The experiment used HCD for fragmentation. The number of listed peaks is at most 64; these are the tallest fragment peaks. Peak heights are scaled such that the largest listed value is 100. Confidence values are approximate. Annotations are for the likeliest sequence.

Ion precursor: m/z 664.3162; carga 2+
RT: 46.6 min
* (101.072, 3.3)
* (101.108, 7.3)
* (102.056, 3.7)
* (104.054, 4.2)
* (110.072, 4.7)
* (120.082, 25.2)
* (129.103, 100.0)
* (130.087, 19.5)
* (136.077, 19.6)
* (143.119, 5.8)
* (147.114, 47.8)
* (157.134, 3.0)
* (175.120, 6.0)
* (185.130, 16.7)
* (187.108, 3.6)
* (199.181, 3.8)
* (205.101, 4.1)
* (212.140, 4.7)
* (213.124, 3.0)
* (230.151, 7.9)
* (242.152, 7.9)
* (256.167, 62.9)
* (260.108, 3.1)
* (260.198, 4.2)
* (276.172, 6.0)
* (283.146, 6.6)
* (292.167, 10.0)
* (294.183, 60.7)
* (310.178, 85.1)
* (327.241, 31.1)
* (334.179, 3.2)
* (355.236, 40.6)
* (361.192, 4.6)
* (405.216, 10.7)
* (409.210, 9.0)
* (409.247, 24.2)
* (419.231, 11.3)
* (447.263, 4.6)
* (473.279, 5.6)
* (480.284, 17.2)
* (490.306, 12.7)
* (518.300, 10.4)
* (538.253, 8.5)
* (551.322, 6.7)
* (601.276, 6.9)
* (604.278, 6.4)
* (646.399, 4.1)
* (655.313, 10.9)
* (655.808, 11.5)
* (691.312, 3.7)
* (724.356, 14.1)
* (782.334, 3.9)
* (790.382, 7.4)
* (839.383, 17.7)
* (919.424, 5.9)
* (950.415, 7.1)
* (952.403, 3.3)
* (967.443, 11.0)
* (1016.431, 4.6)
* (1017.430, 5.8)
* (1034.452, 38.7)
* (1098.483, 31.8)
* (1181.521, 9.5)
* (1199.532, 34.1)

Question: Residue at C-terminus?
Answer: Lysine (K).

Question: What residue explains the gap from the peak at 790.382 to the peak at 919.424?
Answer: The gap equals 129.042 and corresponds to glutamate (E), which has a residue mass of 129.043.

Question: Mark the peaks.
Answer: 147.114 [y1 +K], 294.183 [y2 +F], 409.210 [y3 +D], 538.253 [y4 +E], 724.356 [y6 +SV], 839.383 [y7 +D], 967.443 [y8 +Q], 1098.483 [y9 +M], 1199.532 [y10 +T], 230.151 [b2 +KT], 361.192 [b3 +M], 604.278 [b5 +QD], 691.312 [b6 +S], 790.382 [b7 +V], 919.424 [b8 +E], 1034.452 [b9 +D], 1181.521 [b10 +F], 129.103 [y1-H2O], 130.087 [y1-NH3], 276.172 [y2-H2O], 950.415 [y8-NH3], 212.140 [b2-H2O], 213.124 [b2-NH3], 1017.430 [b9-NH3], 101.108 [a1], 655.313 [precursor-H2O 2+], 655.808 [precursor-NH3 2+], 187.108 [int. SV], 260.108 [int. MQ], 101.072 [imm. Q], 102.056 [imm. E], 104.054 [imm. M], 120.082 [imm. F]

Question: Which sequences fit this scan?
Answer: KTMQDSVEDFK
Match confidence: 0.99